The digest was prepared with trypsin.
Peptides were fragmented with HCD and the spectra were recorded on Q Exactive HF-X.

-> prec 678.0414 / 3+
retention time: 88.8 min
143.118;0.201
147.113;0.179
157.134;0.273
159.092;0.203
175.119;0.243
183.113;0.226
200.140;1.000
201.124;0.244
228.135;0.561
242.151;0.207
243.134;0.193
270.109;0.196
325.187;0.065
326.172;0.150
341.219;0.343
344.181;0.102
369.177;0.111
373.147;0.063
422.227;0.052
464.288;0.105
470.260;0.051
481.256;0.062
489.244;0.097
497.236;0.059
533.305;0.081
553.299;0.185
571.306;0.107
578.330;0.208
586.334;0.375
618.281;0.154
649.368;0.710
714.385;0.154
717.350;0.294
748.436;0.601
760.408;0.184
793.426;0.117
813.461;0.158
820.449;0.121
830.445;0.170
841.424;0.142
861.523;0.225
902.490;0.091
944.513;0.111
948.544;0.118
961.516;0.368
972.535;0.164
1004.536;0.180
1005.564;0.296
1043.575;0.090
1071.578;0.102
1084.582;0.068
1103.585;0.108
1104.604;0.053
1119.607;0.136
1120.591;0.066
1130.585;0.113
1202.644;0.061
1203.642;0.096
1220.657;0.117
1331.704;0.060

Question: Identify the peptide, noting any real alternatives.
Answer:
1. NLIETIQTNGSLVANGFLK	confident

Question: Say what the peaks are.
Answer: 147.113 -> y1, 183.113 -> internal SL-H2O, 200.140 -> a2, 201.124 -> internal SL, 228.135 -> b2, 242.151 -> internal IQ, 243.134 -> internal IE, 325.187 -> y6^2+, 326.172 -> internal IET-H2O, 341.219 -> b3, 344.181 -> internal IET, 464.288 -> y4, 470.260 -> b4, 553.299 -> b5-H2O, 571.306 -> b5, 578.330 -> y5, 649.368 -> y6, 748.436 -> y7, 861.523 -> y8, 948.544 -> y9, 1005.564 -> y10, 1084.582 -> b10, 1119.607 -> y11, 1202.644 -> y12-H2O, 1203.642 -> y12-NH3, 1220.657 -> y12, 1331.704 -> y13-NH3

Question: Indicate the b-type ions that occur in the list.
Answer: b2, b3, b4, b5 and b10.

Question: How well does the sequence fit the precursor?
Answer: The m/z calculates to 678.0406, so the error is +1.1 ppm.